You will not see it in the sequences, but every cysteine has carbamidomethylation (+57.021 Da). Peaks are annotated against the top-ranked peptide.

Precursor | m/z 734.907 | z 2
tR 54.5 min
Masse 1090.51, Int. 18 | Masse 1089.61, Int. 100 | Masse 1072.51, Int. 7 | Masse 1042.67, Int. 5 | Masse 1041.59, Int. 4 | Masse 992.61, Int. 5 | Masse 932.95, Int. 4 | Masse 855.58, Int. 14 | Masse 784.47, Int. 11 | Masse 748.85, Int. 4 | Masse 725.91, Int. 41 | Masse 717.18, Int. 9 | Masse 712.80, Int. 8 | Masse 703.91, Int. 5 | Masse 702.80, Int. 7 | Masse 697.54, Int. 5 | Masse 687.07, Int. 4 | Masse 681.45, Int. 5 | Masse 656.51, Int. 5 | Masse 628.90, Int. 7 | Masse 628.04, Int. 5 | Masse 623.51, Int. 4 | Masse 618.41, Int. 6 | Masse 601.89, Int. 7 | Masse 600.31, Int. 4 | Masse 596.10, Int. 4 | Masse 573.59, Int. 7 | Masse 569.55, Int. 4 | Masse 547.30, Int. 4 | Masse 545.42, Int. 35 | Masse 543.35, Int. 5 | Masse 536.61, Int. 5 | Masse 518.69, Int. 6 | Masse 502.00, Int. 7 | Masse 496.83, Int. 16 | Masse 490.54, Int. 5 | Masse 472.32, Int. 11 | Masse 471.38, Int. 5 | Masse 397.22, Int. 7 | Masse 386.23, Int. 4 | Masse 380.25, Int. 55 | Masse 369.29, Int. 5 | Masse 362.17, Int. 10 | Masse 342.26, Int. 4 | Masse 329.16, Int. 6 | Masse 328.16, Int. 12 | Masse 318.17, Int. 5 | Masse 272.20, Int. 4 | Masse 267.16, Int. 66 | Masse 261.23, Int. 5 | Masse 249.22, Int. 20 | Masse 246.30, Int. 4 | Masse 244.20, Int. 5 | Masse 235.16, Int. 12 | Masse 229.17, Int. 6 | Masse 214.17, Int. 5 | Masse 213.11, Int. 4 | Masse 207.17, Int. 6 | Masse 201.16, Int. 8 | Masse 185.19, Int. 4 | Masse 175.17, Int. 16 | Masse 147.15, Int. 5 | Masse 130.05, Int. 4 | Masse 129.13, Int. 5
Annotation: {"y1": 175.17, "y4": 472.32, "y5": 543.35, "y6": 656.51, "y7": 784.47, "y8": 855.58, "y9": 992.61, "y9^2": 496.83, "y10": 1089.61, "y10^2": 545.42, "y11^2": 601.89, "b2": 267.16, "b3": 380.25, "y2-H2O": 244.20, "b2-H2O": 249.22, "b3-H2O": 362.17, "p-H2O^2": 725.91, "y10 isotope": 1090.51}
Rank 1: EHIPHAQLAPLSR 99%
PTMs: none
Elemental formula: C65H105N21O18
Calculated monoisotopic mass: 1467.7946 Da
Matched intensity: 63%
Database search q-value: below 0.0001
Precursor neutral mass: 1467.799 Da

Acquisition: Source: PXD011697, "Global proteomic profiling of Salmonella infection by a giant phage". The sample was prepared from Salmonella phage SPN3US. Recorded for this sample: material: cells; medium: M9CA medium with glucose. Protein digestion was performed with trypsin. Spectra were acquired on Orbitrap Fusion Lumos. Fragment tolerance: 0.5 m/z.